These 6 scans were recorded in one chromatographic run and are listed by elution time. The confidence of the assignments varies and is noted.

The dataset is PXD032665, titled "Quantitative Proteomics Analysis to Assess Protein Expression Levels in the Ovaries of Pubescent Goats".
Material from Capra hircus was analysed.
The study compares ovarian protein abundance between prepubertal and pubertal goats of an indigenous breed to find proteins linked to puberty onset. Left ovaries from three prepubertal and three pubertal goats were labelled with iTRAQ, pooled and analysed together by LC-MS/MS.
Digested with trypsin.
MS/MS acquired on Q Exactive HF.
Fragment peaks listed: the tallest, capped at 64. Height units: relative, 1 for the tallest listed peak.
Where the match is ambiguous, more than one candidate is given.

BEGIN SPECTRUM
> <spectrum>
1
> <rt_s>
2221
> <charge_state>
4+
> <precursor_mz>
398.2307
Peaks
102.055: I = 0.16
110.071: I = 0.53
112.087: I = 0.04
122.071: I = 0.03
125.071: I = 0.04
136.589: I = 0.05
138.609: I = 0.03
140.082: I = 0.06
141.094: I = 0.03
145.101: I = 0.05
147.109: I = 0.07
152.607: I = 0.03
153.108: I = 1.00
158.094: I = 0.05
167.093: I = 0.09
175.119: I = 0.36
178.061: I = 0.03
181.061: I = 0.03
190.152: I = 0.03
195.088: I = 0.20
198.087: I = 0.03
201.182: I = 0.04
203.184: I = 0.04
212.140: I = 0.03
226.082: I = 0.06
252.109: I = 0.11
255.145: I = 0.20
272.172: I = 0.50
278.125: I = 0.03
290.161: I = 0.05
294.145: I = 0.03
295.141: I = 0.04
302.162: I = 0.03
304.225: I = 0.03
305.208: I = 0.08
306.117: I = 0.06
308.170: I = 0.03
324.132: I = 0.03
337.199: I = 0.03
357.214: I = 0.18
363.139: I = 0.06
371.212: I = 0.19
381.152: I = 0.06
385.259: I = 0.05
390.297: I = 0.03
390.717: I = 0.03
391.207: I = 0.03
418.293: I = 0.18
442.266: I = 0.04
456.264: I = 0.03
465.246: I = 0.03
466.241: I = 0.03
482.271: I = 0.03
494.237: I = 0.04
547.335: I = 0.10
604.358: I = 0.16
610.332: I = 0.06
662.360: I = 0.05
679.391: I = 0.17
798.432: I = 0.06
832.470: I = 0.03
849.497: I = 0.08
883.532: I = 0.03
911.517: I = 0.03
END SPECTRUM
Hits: {"(+304.21)-LEGHGLPT(-18.01)NLPR": 0.90}
Matched peaks: 102.06 imm. E, 110.07 imm. H, 112.09 imm. R-NH3, 136.59 y2²⁺, 158.09 y1-NH3, 167.09 int. GH-CO, 175.12 y1, 195.09 int. GH, 198.09 int. T(-18.01)N, 252.11 int. GHG, 255.15 y2-NH3, 272.17 y2, 295.14 int. PT(-18.01)N, 305.21 whole tag, 306.12 int. EGH-H2O, 308.17 int. HGL, 324.13 int. EGH, 371.21 b4²⁺, 381.15 int. EGHG, 385.26 y3, 390.30 a1, 390.72 b5-H2O²⁺, 418.29 b1, 456.26 b6²⁺, 482.27 y4-NH3, 547.34 b2, 604.36 b3, 662.36 y6-NH3, 679.39 y6, 798.43 b5, 832.47 y8-NH3, 849.50 y8, 883.53 a6, 911.52 b6

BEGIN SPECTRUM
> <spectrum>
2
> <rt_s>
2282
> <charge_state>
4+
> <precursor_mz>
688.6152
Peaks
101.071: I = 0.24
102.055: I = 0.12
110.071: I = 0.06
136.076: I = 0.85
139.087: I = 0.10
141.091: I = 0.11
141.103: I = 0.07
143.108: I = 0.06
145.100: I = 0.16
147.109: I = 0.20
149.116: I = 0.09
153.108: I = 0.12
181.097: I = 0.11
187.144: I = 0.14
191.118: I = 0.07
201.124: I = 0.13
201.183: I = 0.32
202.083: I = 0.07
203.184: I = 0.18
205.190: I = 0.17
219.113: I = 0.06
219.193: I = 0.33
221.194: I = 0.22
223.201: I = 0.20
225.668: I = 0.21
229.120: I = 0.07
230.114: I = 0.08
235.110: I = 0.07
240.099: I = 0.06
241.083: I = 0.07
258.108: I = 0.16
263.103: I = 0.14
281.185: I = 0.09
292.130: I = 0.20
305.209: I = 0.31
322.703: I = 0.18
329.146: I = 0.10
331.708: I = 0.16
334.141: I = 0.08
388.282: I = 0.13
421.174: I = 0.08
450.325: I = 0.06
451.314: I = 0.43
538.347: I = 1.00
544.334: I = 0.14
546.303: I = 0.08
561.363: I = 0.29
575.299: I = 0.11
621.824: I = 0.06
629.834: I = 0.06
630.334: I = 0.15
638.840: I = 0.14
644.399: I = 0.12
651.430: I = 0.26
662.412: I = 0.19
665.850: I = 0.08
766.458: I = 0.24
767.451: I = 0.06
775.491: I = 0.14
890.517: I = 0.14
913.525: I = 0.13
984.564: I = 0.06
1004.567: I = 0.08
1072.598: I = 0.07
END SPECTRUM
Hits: {"K(+304.21)QTIDNSQGAYQEAFDISK(+304.21)": 0.95, "(+304.21)-KQTIDNSQGAYQEAFDISK(+304.21)": 0.05}
The peaks do not settle the modification site.
Matched peaks, assuming the first: 101.07 imm. Q, 102.06 imm. E, 136.08 imm. Y, 191.12 int. AF-CO, 201.12 int. IS, 202.08 int. NS, 219.11 int. AF, 230.11 int. QT, 240.10 int. QE-H2O, 258.11 int. QE, 263.10 int. FD, 281.19 b2²⁺, 292.13 int. YQ, 305.21 whole tag, 322.70 b3-H2O²⁺, 329.15 int. QEA, 331.71 b3²⁺, 334.14 int. AFD, 451.31 y1, 538.35 y2, 544.33 b2-NH3, 546.30 b7²⁺, 561.36 b2, 629.83 b9-H2O²⁺, 630.33 b9-NH3²⁺, 638.84 b9²⁺, 644.40 b3-H2O, 651.43 y3, 662.41 b3, 665.85 b10-NH3²⁺, 766.46 y4, 775.49 b4, 890.52 b5, 913.53 y5, 984.56 y6, 1004.57 b6

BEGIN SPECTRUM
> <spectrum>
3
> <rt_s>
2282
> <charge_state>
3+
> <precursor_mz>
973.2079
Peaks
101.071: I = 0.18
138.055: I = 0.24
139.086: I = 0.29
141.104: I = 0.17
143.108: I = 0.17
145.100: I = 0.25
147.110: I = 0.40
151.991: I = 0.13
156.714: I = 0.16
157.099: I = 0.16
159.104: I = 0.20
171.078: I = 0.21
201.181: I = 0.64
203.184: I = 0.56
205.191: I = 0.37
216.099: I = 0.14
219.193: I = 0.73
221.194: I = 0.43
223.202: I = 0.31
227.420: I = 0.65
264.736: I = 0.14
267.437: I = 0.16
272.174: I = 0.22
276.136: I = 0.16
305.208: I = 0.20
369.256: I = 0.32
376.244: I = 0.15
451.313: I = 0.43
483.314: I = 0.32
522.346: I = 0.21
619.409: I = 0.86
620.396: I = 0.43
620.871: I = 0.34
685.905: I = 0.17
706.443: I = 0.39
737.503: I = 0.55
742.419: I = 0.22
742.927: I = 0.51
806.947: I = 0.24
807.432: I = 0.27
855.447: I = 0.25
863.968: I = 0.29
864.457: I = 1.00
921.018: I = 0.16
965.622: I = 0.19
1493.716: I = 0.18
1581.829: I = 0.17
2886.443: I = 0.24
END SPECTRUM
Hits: {"(+304.21)-K(+304.21)VEFQENEN(+0.98)IELQSPAK(+304.21) at M+1": 0.65, "(+304.21)-K(+304.21)VEFQENENIELQSPAK(+304.21) at M+2": 0.15, "(+304.21)-K(+304.21)VEFQENENIELQ(+0.98)SPAK(+304.21) at M+1": 0.05}
A deamidated peptide is hard to tell from a heavier isotope of the unmodified one.
Matched peaks, assuming the first: 101.07 imm. Q, 369.26 b1²⁺, 451.31 y1, 483.31 b3²⁺, 522.35 y2, 619.41 y3, 620.87 b5²⁺, 706.44 y4, 737.50 b1, 742.42 b7²⁺, 742.93 b7²⁺ M+1, 806.95 b8²⁺, 855.45 b9-H2O²⁺, 864.46 b9²⁺, 965.62 b3

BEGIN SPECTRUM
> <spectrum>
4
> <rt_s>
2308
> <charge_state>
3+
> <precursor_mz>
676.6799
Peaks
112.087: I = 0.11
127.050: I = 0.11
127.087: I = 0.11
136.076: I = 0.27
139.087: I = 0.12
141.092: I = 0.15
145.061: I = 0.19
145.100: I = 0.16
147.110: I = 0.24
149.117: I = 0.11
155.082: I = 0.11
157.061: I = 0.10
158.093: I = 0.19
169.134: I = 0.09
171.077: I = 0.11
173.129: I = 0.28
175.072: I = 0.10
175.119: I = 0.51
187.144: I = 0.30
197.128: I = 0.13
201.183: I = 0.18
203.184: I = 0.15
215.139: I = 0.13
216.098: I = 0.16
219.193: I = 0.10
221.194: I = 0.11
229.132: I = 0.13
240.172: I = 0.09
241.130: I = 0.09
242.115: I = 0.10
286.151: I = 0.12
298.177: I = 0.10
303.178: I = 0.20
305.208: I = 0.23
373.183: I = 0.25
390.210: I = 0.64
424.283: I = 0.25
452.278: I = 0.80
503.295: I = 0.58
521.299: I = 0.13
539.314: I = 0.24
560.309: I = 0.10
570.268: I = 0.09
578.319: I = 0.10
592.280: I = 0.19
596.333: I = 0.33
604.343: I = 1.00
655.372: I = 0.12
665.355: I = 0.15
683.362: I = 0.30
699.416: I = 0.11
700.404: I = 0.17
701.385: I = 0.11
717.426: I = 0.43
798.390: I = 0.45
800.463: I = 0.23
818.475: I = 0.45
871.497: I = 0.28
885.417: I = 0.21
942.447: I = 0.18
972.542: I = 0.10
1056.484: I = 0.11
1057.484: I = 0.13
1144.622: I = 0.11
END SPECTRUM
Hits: {"(+304.21)-FSGSN(-17.03)SGNTATLTISGAR": 0.35, "(+304.21)-FSGSNSGN(-17.03)TATLTISGAR": 0.35}
The peaks do not settle the modification site.
Matched peaks, assuming the first: 112.09 imm. R-NH3, 127.05 int. SG-H2O, 145.06 int. SG, 158.09 y1-NH3, 175.12 y1, 187.14 int. TL-CO, 197.13 int. TL-H2O, 215.14 int. TL, 216.10 int. NT, 229.13 y2-NH3, 286.15 y3-NH3, 303.18 y3, 373.18 y4-NH3, 390.21 y4, 424.28 a1, 452.28 b1, 503.30 y5, 521.30 b2-H2O, 539.31 b2, 578.32 b3-H2O, 596.33 b3, 604.34 y6, 655.37 a4, 665.36 b4-H2O, 683.36 b4, 699.42 y7-H2O, 700.40 y7-NH3, 717.43 y7, 800.46 y8-H2O, 818.48 y8, 871.50 y9-H2O, 972.54 y10-H2O

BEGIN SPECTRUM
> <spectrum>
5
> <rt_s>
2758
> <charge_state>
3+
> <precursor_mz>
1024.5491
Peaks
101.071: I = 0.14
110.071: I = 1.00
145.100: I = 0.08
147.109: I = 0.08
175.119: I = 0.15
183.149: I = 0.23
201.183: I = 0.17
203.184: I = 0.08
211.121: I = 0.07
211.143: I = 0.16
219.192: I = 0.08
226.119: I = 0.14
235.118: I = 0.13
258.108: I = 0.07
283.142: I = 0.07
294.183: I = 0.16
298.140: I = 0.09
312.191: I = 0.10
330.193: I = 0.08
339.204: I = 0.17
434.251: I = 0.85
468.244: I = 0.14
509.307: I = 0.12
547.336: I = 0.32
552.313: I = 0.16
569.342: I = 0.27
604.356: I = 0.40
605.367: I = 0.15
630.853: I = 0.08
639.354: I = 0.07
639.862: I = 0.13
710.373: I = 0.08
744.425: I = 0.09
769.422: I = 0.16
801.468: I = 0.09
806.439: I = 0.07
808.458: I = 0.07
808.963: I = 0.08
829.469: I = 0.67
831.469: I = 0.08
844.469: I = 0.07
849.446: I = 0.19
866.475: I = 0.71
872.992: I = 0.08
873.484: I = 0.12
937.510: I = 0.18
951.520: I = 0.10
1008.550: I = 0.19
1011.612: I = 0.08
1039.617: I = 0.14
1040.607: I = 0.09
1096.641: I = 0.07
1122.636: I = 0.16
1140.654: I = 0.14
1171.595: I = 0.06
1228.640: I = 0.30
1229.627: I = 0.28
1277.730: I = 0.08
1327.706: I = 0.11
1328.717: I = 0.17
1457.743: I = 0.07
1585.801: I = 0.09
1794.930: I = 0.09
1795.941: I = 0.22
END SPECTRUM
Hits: {"(+304.21)-ELGPQPLTHPLQEVGYAAPP(+15.99)SPPLSR": 0.70}
Matched peaks: 101.07 imm. Q, 110.07 imm. H, 175.12 y1, 183.15 int. PL-CO, 211.14 int. PL, 226.12 int. PQ, 235.12 int. HP, 258.11 int. QE, 283.14 int. GPQ, 294.18 int. PLT-H2O, 298.14 int. PP(+15.99)S, 312.19 int. PLT, 339.20 int. QPL, 434.25 b1, 468.24 int. PLQE, 547.34 b2, 552.31 y5-NH3, 569.34 y5, 604.36 b3, 630.85 b9-NH3²⁺, 639.35 b9²⁺, 744.43 b11²⁺, 769.42 y7, 808.46 b12²⁺, 808.96 b12²⁺ M+1, 829.47 b5, 849.45 y16²⁺, 866.48 y8, 872.99 b13²⁺, 937.51 y9, 1008.55 y10, 1011.61 a7, 1039.62 b7, 1122.64 b8-H2O, 1140.65 b8, 1171.60 y11, 1228.64 y12, 1277.73 b9, 1327.71 y13, 1328.72 y13 M+1, 1794.93 y17

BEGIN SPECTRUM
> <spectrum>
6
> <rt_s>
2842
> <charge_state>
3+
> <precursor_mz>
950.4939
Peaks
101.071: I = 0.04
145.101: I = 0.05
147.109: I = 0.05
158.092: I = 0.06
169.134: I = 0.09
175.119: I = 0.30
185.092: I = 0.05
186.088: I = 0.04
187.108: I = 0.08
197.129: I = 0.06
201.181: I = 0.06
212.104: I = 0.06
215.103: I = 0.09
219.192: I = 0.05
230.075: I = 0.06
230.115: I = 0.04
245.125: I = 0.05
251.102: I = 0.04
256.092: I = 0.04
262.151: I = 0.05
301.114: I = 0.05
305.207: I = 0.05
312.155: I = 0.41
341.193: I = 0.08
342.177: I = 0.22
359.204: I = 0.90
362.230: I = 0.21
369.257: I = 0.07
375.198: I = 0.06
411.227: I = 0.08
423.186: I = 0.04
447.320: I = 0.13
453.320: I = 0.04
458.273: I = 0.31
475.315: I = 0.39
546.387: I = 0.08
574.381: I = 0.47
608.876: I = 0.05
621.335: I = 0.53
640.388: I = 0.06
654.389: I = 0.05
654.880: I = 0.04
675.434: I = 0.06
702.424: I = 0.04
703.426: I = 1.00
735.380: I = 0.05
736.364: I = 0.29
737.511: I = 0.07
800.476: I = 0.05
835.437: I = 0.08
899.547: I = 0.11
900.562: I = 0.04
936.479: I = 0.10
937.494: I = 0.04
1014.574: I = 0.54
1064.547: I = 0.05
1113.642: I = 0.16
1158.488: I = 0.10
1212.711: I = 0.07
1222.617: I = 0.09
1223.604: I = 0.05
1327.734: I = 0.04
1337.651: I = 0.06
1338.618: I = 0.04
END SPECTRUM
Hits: {"(+304.21)-GLVEPVDVVDNADGTQTVN(+0.98)YVPSR": 0.90}
Matched peaks: 101.07 imm. Q, 158.09 y1-NH3, 169.13 int. PV-CO, 175.12 y1, 185.09 int. PS, 186.09 int. NA, 187.11 int. VD-CO, 197.13 int. PV, 212.10 int. TQ-H2O, 215.10 int. VD, 230.08 int. DN, 230.12 int. TQ, 245.13 y2-NH3, 262.15 y2, 301.11 int. DNA, 312.16 int. PVD, 341.19 y3-H2O, 342.18 y3-NH3, 359.20 y3, 362.23 b1, 411.23 int. PVDV, 447.32 a2, 458.27 y4, 475.32 b2, 546.39 a3, 574.38 b3, 621.34 y5, 675.43 a4, 703.43 b4, 736.36 y6, 800.48 b5, 835.44 y7, 899.55 b6, 936.48 y8, 1014.57 b7, 1064.55 y9, 1113.64 b8, 1212.71 b9, 1222.62 y11, 1327.73 b10, 1337.65 y12